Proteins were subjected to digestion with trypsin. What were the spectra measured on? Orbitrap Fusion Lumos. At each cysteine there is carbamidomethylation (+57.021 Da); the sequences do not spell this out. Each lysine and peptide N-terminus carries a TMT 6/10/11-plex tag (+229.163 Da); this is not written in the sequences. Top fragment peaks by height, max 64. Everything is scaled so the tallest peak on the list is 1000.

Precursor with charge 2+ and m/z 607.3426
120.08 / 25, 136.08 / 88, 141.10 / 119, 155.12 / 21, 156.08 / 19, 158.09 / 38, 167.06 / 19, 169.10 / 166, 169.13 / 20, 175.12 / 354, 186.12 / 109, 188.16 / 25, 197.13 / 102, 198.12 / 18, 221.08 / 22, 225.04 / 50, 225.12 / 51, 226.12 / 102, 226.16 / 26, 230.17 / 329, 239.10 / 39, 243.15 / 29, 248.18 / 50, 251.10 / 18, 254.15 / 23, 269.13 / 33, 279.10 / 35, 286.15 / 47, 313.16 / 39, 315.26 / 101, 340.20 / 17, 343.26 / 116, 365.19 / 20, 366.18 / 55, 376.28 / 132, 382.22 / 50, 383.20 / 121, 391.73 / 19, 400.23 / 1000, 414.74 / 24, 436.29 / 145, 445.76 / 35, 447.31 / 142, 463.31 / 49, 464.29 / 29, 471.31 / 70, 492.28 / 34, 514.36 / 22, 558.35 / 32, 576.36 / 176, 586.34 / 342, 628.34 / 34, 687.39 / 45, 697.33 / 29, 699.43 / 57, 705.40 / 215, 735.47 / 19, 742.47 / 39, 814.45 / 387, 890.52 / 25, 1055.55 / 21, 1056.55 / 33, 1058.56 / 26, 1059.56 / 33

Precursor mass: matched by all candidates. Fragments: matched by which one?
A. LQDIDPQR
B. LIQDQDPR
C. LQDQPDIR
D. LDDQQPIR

LQDIDPQR (A). The b and y ions that match come to 8 for A, 3 for B, 5 for C and 2 for D.

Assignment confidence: near certain
Assigned peaks:
400.23 → y3
814.45 → b5
175.12 → y1
586.34 → b3
230.17 → whole tag
383.20 → y3-NH3
343.26 → b1
226.12 → int. PQ
315.26 → a1
471.31 → b2
699.43 → b4
382.22 → y3-H2O
286.15 → y2-NH3
158.09 → y1-NH3
628.34 → y5
558.35 → a3
198.12 → int. PQ-CO